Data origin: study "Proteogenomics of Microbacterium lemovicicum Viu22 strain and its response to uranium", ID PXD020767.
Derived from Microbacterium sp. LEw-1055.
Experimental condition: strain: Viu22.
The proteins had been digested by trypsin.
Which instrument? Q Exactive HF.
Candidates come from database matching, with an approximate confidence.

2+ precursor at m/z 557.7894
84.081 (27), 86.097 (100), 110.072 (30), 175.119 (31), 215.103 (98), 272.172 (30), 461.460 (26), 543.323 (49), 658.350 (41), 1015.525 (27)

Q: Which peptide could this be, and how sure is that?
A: {"VDELDSPALR": "high"}

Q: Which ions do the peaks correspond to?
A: 86.097 (L/I immonium); 175.119 (y1); 215.103 (b2); 272.172 (y5^2); 543.323 (y5); 658.350 (y6); 1015.525 (y9)

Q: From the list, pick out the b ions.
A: b2.

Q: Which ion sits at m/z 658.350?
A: The annotation at m/z 658.350 is y6, which stands for the last 6 residues (DSPALR), charge 1+.

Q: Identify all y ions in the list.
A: y1, y5, y6 and y9.

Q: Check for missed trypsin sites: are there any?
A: No missed sites.